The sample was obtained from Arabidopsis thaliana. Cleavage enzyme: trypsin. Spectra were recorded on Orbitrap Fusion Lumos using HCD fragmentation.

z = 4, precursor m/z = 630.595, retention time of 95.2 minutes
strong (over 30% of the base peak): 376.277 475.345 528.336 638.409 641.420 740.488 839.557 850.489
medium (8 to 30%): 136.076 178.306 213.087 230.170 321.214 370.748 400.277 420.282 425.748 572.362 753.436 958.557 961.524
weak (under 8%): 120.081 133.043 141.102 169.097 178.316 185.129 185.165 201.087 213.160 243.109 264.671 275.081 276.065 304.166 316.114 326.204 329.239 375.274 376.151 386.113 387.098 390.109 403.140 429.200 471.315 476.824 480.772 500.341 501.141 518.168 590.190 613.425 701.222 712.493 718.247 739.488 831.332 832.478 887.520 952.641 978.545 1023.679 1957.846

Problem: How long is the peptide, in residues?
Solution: The peptide has 18 residues.

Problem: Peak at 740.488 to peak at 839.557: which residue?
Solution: A gap of 99.069 fits valine (V), residue mass 99.068.

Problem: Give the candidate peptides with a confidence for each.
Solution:
* (+229.16)-VAQLVVLAEDC(+57.02)NQPDYVK(+229.16) (confidence 0.99)

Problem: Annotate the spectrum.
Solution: immonium C(cam) = 133.043; immonium Y = 136.076; internal LA = 185.129; internal LV-CO = 185.165; internal AE = 201.087; internal PD = 213.087; internal LV = 213.160; whole tag = 230.170; internal NQ = 243.109; internal C(+57.02)N = 275.081; internal DC(+57.02) = 276.065; internal AED = 316.114; b1 = 329.239; internal PDY = 376.151; y1 = 376.277; internal DC(+57.02)N = 390.109; b2 = 400.277; internal C(+57.02)NQ = 403.140; y5++ = 425.748; internal LAED = 429.200; y2 = 475.345; y6-H2O++ = 480.772; a3 = 500.341; internal DC(+57.02)NQ = 518.168; b3 = 528.336; a4 = 613.425; y3 = 638.409; b4 = 641.420; a5 = 712.493; b5 = 740.488; y4 = 753.436; y5-H2O = 832.478; b6 = 839.557; y5 = 850.489; b7 = 952.641; y6-NH3 = 961.524; y6 = 978.545; b8 = 1023.679